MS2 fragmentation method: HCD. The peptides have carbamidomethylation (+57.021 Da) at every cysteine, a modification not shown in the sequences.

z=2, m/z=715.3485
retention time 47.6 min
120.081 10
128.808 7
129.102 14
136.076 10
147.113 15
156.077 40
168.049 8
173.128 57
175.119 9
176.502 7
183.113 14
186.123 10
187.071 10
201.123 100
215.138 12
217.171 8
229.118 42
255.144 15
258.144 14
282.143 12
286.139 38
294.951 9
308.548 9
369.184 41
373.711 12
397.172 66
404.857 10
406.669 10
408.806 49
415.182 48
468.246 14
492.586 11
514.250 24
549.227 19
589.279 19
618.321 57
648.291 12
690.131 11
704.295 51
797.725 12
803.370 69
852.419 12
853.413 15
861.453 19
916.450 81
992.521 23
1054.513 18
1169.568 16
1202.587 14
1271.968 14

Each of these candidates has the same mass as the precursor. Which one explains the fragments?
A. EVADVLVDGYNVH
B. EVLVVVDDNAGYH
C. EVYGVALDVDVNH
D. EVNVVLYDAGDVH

Pick A, EVADVLVDGYNVH.

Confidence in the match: firm
Ions assigned: 156.077 y1, 255.144 y2, 369.184 y3, 589.279 y5, 704.295 y6, 803.370 y7, 916.450 y8, 229.118 b2, 415.182 b4, 514.250 b5, 282.143 b3-H2O, 397.172 b4-H2O, 201.123 a2, 187.071 internal-AD, 286.139 internal-VAD, 136.076 imm Y